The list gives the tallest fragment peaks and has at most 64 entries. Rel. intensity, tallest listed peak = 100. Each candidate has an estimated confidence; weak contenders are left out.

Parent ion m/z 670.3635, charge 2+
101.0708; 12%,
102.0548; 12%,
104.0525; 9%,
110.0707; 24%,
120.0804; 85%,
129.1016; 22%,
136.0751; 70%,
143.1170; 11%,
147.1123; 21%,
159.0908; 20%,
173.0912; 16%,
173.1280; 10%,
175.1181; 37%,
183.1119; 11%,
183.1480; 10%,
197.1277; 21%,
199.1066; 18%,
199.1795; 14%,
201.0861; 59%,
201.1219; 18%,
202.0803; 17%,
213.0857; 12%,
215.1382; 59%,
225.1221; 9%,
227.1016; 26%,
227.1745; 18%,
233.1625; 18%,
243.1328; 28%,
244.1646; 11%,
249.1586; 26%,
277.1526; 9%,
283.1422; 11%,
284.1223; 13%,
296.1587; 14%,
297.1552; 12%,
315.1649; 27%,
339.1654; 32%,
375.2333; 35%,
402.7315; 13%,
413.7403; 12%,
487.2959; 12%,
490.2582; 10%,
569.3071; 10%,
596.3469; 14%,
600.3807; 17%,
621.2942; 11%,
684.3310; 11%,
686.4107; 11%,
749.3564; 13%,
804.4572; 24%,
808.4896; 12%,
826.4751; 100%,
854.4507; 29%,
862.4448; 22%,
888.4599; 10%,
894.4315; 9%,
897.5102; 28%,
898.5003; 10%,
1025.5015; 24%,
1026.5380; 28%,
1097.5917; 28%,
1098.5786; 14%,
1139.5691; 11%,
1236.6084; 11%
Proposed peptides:
* EIAEAPELGAALR	99%
Modifications: none
Precursor neutral mass: 1338.712 Da
Residues whose order the peaks leave open: E1-I2, A3-E4, P6-E7, G9-L12
Labelled peaks:
- a1, 102.0548
- y1, 175.1181
- a2, 215.1382
- b2-H2O, 225.1221
- b2, 243.1328
- b3-H2O, 296.1587
- y8²⁺, 413.7403
- y5, 487.2959
- y6, 600.3807
- y8, 826.4751
- y9, 897.5102
- y11, 1097.5917

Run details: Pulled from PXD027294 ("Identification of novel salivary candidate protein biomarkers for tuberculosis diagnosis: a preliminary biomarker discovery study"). Derived from Homo sapiens. Conditions of this sample: material: saliva. Cleavage enzyme: trypsin. Spectra were acquired by HCD fragmentation; the instrument was Q Exactive.